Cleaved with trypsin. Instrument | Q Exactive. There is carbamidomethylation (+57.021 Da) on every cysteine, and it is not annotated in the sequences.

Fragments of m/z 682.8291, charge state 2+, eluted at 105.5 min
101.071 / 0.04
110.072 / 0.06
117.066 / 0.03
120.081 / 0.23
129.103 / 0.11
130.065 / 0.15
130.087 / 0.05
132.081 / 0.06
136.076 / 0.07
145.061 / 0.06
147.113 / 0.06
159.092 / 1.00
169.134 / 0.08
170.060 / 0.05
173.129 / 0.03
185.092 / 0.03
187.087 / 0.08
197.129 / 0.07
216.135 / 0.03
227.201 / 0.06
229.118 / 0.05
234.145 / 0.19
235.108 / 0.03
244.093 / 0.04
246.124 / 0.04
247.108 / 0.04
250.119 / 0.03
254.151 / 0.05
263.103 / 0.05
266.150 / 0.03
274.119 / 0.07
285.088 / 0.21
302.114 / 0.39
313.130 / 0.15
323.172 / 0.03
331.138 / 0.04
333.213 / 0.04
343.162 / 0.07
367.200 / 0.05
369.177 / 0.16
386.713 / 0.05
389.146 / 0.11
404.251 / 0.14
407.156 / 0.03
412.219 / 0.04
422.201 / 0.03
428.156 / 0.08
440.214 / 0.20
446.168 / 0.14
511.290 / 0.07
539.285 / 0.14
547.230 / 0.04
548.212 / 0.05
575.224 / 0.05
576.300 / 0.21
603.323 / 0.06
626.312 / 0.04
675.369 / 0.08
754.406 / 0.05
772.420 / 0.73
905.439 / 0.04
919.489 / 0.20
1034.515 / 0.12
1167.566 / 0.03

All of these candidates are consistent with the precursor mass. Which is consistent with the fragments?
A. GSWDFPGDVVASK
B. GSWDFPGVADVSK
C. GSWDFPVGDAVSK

Which one? C, GSWDFPVGDAVSK. Count of matched b and y ions: 11 for A, 11 for B and 13 for C.

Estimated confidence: 0.99
Fragment assignments:
147.113 → y1
234.145 → y2
333.213 → y3
404.251 → y4
576.300 → y6
675.369 → y7
772.420 → y8
386.713 → y8^2+
919.489 → y9
1034.515 → y10
145.061 → b2
331.138 → b3
446.168 → b4
129.103 → y1-18
130.087 → y1-17
216.135 → y2-18
754.406 → y8-18
313.130 → b3-18
428.156 → b4-18
575.224 → b5-18
117.066 → a2
169.134 → internal PV-28
197.129 → internal PV
235.108 → internal DF-28
244.093 → internal GDA
246.124 → internal SW-28
254.151 → internal PVG
263.103 → internal DF
274.119 → internal SW
302.114 → internal WD
343.162 → internal VGDA
369.177 → internal PVGD
389.146 → internal SWD
440.214 → internal PVGDA
539.285 → internal PVGDAV
120.081 → imm(F)
159.092 → imm(W)